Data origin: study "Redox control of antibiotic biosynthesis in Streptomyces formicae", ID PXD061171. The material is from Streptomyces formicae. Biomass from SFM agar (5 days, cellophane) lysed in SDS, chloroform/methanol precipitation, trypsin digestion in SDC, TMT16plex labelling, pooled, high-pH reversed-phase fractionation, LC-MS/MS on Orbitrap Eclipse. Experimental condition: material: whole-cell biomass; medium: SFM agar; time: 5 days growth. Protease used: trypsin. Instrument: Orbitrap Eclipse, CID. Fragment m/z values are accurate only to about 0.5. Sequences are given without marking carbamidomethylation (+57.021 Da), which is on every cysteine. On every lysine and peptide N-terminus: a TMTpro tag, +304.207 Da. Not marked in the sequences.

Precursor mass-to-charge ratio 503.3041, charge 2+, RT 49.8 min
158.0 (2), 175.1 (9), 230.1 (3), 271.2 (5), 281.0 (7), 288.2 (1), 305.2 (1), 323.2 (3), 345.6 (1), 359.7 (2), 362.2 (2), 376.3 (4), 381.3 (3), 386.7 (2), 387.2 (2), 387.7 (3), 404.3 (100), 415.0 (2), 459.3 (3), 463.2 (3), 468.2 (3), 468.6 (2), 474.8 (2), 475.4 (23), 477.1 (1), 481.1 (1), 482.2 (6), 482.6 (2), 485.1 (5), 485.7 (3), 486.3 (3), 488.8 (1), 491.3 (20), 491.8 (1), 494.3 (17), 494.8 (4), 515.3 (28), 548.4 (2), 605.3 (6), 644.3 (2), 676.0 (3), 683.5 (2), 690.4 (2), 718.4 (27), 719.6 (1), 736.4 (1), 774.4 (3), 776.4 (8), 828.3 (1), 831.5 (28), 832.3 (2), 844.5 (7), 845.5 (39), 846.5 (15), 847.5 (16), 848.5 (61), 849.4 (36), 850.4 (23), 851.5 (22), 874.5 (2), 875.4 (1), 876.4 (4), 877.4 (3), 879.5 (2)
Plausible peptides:
1) GEGGILR	0.99
Intensity explained: 26%
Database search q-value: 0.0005
Observed mass: 1004.594 Da
Order not shown by the fragments: none
Fragment ions:
mz,ion
831.5,b(6)
515.3,y(5)
718.4,b(5)
491.3,b(2)
494.3,precursor-H2O(2+)
175.1,y(1)
605.3,b(4)
271.2,y(2)-NH3
463.2,a(2)
548.4,b(3)
690.4,a(5)
832.3,b(6)+i
362.2,b(1)
719.6,b(5)+i
288.2,y(2)